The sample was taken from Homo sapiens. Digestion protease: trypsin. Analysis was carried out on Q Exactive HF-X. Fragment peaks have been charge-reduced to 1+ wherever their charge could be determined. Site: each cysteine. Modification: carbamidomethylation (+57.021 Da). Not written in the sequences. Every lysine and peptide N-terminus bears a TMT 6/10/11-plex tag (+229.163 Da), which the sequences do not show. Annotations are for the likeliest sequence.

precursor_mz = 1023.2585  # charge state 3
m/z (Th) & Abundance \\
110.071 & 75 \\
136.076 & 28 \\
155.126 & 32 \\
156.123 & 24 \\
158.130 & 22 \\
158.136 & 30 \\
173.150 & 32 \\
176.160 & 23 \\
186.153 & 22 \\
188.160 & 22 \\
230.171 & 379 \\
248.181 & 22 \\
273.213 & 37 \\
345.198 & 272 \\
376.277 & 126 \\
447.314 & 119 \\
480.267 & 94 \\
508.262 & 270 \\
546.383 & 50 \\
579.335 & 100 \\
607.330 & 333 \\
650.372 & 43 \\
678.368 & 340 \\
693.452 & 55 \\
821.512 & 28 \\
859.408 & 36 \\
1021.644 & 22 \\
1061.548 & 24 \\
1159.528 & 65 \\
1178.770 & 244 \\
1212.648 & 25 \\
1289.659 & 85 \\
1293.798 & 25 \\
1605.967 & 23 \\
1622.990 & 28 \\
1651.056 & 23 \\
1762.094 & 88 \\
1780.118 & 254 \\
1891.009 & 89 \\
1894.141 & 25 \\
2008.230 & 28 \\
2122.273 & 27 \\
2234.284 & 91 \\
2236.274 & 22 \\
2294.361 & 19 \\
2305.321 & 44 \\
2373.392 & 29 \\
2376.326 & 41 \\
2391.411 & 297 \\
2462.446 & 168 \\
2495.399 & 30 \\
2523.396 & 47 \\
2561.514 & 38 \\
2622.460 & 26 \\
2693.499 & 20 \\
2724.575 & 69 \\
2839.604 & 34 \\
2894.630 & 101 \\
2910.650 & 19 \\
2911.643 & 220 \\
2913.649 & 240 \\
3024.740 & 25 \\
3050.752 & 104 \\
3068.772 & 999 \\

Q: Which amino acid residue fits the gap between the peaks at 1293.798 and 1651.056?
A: The gap is 357.258, which matches lysine (K) with a TMT 6/10/11-plex tag, residue mass 357.258.

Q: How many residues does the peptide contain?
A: 19 residues long.

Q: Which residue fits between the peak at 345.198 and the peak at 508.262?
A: Observed 163.064, residue mass 163.063, matched to tyrosine (Y).

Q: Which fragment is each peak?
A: y1 +K at 376.28; y2 +A at 447.31; y3 +V at 546.38; y4 +F at 693.45; y5 +Q at 821.51; y6 +K at 1178.77; y7 +D at 1293.80; y8 +K at 1651.06; y10 +DQ at 1894.14; b1 +D at 345.20; b2 +Y at 508.26; b3 +V at 607.33; b4 +A at 678.37; b8 at 1061.55; b10 +LD at 1289.66; y9-NH3 at 1762.09; y15-NH3 at 2373.39; a2 at 480.27; a3 at 579.34; a4 at 650.37; imm Y at 136.08; cleaved tag at 230.17

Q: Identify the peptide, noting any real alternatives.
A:
* DYVAPTANLDQKDKQFVAK 99%

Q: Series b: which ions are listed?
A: b1, b2, b3, b4, b8 and b10.

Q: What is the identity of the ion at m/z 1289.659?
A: The peak at m/z 1289.659 is assigned to b10, which represents the first 10 residues (DYVAPTANLD), charge 1+.

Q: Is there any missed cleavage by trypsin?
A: 2, on the C-terminal side of K12 and K14.

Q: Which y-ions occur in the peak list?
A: y1, y2, y3, y4, y5, y6, y7, y8 and y10.